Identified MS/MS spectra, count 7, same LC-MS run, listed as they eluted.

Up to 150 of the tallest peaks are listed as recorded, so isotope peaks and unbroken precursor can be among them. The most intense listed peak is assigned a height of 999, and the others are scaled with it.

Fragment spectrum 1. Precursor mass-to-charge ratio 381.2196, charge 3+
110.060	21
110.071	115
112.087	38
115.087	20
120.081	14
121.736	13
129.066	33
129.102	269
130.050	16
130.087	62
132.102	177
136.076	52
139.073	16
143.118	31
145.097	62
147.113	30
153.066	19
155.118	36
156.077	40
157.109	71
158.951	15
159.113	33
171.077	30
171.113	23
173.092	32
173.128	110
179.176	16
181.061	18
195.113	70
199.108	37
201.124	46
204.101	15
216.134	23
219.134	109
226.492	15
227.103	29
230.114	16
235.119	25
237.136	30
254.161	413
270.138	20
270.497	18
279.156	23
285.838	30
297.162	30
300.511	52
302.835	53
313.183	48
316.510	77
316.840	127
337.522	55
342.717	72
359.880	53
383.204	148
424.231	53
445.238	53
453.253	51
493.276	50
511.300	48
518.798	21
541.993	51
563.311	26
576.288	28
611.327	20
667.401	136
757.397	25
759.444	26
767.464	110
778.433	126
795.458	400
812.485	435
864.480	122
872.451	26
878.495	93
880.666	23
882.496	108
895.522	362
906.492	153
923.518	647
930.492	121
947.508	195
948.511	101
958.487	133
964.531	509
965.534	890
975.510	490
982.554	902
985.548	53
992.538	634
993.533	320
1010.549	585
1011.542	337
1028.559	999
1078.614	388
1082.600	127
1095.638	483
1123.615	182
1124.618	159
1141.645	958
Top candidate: RPEKRQQSL
Confidence: firm, 99%
Alternative assignments: n/a
Calculated mass: 1140.6364 Da
Bond coverage: 8 of 8
Protein: Breast carcinoma-amplified sequence 1 (BCAS1, O75363)
Assigned peaks:
y1 132.102
y2 219.134
y6 759.444
y8 985.548
y8²⁺ 493.276
b2 254.161
b3 383.204
b4 511.300
b5 667.401
b6 795.458
b7 923.518
b8 1010.549
y2-H2O 201.124
b2-NH3 237.136
b6-NH3 778.433
b7-NH3 906.492
b7-H2O²⁺ 453.253
b8-H2O 992.538
a6 767.464
a7 895.522
a8 982.554
parent 1141.645
immonium R-NH3 112.087
b8-H2O iso1 993.533

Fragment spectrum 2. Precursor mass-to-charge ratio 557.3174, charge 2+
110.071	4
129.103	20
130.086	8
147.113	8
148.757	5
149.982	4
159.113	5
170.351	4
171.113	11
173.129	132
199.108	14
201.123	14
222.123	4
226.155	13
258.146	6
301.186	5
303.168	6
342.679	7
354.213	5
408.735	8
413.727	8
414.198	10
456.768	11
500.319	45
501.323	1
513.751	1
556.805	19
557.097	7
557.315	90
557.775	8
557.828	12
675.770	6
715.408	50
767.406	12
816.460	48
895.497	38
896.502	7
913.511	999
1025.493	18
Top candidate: SIPTSQPKQK
Confidence: good, 90%
Alternative assignments: n/a
Calculated mass: 1112.6190 Da
Bond coverage: 5 of 9
Protein: Protein maestro (MRO, Q9BYG7)
Assigned peaks:
y1 147.113
y4 500.319
y6 715.408
y7 816.460
y7²⁺ 408.735
y8 913.511
b2 201.123
y1-H2O 129.103
y1-NH3 130.086
y2-NH3 258.146
y8-H2O 895.497
a2 173.129
parent²⁺ 557.315
int. PT-CO 171.113
int. PT 199.108
int. PK 226.155
int. QPK 354.213
int. PTSQ 414.198
y4 iso1 501.323
y8-H2O iso1 896.502

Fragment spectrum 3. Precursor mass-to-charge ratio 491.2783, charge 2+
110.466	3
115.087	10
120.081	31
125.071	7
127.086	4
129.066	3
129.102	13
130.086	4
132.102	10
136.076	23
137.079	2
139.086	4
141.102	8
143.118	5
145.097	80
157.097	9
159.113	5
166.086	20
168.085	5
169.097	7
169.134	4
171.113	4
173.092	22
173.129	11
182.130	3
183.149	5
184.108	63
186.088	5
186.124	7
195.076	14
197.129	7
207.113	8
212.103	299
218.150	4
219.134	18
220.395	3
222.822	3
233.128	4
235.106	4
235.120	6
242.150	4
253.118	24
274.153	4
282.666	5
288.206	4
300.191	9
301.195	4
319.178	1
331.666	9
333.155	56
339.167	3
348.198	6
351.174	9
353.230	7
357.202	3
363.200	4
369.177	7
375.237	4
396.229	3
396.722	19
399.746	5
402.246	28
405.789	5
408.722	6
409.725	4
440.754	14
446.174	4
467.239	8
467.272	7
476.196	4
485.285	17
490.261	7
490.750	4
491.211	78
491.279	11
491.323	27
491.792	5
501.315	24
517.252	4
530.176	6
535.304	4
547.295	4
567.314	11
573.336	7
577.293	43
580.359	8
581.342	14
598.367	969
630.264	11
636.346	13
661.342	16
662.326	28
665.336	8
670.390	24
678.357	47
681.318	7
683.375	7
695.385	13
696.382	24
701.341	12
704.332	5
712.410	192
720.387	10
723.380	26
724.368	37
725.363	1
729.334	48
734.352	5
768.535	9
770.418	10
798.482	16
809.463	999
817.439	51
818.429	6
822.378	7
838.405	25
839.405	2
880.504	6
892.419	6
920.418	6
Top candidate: TAPNPVRNL
Confidence: firm, 99%
Alternative assignments: n/a
Calculated mass: 980.5403 Da
Bond coverage: 7 of 8
Protein: Receptor-type tyrosine-protein phosphatase H (PTPRH, Q9HD43)
Assigned peaks:
y1 132.102
y3 402.246
y4 501.315
y5 598.367
y6 712.410
y7 809.463
y8 880.504
y8²⁺ 440.754
b2 173.092
y5-NH3 581.342
y6-NH3 695.385
y6-NH3²⁺ 348.198
y7-NH3²⁺ 396.722
a2 145.097
a3 242.150
parent²⁺ 491.279
int. AP-CO 141.102
int. AP 169.097
int. PV-CO 169.134
int. PN-CO 184.108
int. PV 197.129
int. PN 212.103
int. PVR 353.230
int. NPVR 467.272

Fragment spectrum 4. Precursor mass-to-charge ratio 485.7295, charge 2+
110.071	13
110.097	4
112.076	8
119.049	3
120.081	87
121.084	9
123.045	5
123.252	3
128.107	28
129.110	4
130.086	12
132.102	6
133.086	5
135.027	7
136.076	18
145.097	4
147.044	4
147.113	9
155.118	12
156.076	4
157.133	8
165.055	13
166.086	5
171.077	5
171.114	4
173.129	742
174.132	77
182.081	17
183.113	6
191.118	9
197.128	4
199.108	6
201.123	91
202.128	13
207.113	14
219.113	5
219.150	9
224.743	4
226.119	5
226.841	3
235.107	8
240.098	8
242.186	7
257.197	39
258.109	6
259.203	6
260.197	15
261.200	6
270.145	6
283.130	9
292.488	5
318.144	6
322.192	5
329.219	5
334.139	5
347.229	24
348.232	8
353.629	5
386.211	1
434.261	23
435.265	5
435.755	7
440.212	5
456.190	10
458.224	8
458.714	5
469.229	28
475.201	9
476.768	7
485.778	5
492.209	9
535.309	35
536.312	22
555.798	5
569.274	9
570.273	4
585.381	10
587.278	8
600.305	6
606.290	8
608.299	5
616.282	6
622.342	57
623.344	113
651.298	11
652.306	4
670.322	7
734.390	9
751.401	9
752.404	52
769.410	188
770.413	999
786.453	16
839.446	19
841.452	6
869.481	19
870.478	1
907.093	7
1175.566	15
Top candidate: M[+15.9949]SNSTSSLK
Confidence: good, 90%
Alternative assignments: n/a
Calculated mass: 969.4437 Da
Bond coverage: 6 of 8
Protein: NACHT, LRR and PYD domains-containing protein 1 (NLRP1, Q9C000)
Assigned peaks:
y1 147.113
y2 260.197
y3 347.229
y4 434.261
y5 535.309
y6 622.342
y1-NH3 130.086
y2-H2O 242.186
y3-H2O 329.219
b2-CH4SO 171.077
y2 iso1 261.200
y3 iso1 348.232
y4 iso1 435.265
y5 iso1 536.312

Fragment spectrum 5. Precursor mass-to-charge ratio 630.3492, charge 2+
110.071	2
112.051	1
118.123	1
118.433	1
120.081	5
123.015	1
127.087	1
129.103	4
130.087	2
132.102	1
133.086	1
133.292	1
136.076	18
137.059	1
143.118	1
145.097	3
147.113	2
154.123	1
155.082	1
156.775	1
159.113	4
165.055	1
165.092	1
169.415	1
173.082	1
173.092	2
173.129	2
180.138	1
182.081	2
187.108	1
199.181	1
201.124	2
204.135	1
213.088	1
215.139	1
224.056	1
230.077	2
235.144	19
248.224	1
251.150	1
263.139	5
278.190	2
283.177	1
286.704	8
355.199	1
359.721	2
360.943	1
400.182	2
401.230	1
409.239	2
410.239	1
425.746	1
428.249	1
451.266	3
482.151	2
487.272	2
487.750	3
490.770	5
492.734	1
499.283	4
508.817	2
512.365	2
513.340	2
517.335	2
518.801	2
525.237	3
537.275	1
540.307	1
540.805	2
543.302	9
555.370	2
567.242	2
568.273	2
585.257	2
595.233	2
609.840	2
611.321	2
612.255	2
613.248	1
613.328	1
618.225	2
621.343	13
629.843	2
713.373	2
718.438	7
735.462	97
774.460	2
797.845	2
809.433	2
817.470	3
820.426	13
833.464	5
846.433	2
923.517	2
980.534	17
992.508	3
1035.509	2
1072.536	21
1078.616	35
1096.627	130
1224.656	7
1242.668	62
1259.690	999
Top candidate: YVFDKRLRY
Confidence: good, 90%
Alternative assignments: n/a
Calculated mass: 1258.6822 Da
Bond coverage: 6 of 8
Protein: Chromodomain Y-like protein 2 (CDYL2, Q8N8U2)
Assigned peaks:
y1 182.081
y3 451.266
y5 735.462
y6²⁺ 425.746
y7²⁺ 499.283
y8 1096.627
b2 263.139
b4 525.237
b6 809.433
b8 1078.616
y5-NH3 718.438
y5-NH3²⁺ 359.721
y6-NH3 833.464
y7-NH3 980.534
y7-NH3²⁺ 490.770
y8-NH3²⁺ 540.307
a2 235.144
parent-H2O²⁺ 621.343
parent 1259.690
immonium F 120.081
immonium Y 136.076

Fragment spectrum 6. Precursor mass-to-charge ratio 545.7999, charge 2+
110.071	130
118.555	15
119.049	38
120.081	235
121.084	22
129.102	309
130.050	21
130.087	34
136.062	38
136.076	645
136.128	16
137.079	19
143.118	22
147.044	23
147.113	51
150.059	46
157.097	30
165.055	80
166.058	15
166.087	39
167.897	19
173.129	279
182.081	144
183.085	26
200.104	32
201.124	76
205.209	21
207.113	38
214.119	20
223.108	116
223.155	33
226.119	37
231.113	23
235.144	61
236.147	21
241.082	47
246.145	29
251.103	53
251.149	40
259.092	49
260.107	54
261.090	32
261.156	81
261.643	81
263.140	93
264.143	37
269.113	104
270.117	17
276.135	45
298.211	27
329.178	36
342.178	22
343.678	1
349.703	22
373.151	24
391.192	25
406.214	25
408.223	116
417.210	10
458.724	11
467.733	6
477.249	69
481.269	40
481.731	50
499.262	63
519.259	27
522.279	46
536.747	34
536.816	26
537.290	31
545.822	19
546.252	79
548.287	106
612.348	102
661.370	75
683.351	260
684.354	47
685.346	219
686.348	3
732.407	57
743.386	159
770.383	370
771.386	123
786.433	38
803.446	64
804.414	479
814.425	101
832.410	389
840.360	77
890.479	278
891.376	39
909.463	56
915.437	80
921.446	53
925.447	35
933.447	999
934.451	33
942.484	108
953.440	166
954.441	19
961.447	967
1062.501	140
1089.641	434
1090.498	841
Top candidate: SLSAAIAAMQK
Confidence: good, 90%
Alternative assignments: n/a
Calculated mass: 1089.5852 Da
Bond coverage: 8 of 10
Protein: Matrix metalloproteinase-14 (MMP14, P50281)
Assigned peaks:
y1 147.113
y3 406.214
y4 477.249
y5 548.287
y6 661.370
y7 732.407
y8 803.446
y9 890.479
b2 201.124
y1-H2O 129.102
y1-NH3 130.087
a2 173.129
parent-NH3²⁺ 537.290

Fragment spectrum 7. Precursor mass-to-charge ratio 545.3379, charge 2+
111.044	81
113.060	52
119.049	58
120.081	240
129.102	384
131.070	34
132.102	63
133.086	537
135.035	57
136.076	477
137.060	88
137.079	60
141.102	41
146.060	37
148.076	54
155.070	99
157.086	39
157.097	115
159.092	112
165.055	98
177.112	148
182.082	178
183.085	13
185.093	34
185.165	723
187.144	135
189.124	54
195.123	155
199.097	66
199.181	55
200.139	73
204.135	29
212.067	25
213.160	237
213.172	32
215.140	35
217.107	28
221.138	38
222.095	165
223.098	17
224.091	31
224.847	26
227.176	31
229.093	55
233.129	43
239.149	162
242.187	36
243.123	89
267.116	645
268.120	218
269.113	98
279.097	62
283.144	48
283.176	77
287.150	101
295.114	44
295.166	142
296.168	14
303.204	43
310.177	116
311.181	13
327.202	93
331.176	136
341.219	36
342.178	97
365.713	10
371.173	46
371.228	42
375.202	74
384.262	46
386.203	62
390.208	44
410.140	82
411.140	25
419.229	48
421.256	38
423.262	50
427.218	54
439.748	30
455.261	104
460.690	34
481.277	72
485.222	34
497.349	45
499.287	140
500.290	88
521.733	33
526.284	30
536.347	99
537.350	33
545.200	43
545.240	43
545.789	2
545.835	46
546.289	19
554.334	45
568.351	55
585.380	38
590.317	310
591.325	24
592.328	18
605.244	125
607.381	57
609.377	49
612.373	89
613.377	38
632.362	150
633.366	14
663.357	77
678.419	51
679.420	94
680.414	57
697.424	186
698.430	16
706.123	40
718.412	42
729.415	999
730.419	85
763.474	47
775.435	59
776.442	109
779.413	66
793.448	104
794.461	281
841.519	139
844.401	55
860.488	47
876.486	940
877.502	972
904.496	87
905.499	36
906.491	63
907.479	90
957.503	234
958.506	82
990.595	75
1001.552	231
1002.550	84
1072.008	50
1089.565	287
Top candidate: VINNLILKY
Confidence: firm, 99%
Alternative assignments: n/a
Calculated mass: 1088.6594 Da
Bond coverage: 7 of 8
Protein: Intermembrane lipid transfer protein VPS13B (VPS13B, Q7Z7G8)
Assigned peaks:
y1 182.082
y2 310.177
y3 423.262
y4 536.347
y6 763.474
y7 877.502
y8 990.595
b2 213.160
b3 327.202
b5 554.334
y7-NH3 860.488
a2 185.165
int. NLI 341.219
int. INN 342.178
int. INNL 455.261
immonium Y 136.076
immonium Y iso1 137.079
y1 iso1 183.085
y2 iso1 311.181
y4 iso1 537.350
Likely interfering peptide: MYDAAKLLY, 2+, precursor 544.28. Ions: b2 295.114, y2 295.166, b3 410.140, y5 607.381, y6 678.419, y7 793.448

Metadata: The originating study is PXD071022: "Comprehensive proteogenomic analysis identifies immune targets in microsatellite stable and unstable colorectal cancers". The origin of the sample is Homo sapiens. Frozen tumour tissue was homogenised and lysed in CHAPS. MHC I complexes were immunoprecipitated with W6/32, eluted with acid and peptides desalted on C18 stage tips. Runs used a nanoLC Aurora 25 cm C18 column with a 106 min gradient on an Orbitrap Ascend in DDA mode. The sample: material: primary tumor tissue (colon); clinical group: colorectal adenocarcinoma; extract: HLA class I peptides (W6/32 immunoprecipitation). The workflow contained no protease digestion step. The spectra were recorded on Orbitrap Ascend.